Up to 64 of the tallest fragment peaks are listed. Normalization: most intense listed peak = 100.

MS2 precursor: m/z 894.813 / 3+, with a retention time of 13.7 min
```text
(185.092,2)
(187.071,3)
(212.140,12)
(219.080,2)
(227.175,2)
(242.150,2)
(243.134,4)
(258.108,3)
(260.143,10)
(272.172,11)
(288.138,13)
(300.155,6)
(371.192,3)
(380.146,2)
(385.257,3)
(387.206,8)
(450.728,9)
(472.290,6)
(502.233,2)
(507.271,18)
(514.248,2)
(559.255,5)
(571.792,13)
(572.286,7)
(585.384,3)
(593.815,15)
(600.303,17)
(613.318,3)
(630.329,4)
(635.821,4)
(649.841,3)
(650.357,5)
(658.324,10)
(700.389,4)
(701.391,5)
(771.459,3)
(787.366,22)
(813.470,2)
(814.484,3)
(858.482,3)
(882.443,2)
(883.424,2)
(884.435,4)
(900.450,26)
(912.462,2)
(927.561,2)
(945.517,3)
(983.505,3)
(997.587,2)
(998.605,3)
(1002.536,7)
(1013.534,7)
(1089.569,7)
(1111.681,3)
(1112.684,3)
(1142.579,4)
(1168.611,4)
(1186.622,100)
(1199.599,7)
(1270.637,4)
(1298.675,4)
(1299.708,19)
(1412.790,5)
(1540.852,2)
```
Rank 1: [Carbamidomethyl]-VMVDGVELLEGAILPSGSSWLSLPR
Posterior probability: 65%
Lower-ranked matches: something else [35%]
Precursor neutral mass: 2681.417 Da
What each peak is: y11 at 1186.62, b8 at 900.45, b7 at 787.37, y12 at 1299.71, y11(2+) at 593.82, b2 at 288.14, y2 at 272.17, b6 at 658.32, a2 at 260.14, b3 at 387.21, y10 at 1089.57, b9 at 1013.53, y9 at 1002.54, b11 at 1199.60, y4 at 472.29, int LEG at 300.16, b5 at 559.26, y13 at 1412.79, y12(2+) at 650.36, int EL at 243.13, b12 at 1270.64, b10 at 1142.58, y11-H2O at 1168.61, a6 at 630.33, y3 at 385.26, y7 at 858.48, y6 at 771.46, int VDGV at 371.19, int EG at 187.07, int EGA at 258.11, y8 at 945.52, y15 at 1540.85, b4 at 502.23, int PS at 185.09, int GAI at 242.15, int LL at 227.18, b8-H2O at 882.44

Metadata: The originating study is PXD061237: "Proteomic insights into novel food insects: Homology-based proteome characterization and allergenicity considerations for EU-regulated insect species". Sample conditions: material: dried whole insect powder. The sample was digested using trypsin. Spectra were acquired on Q Exactive HF.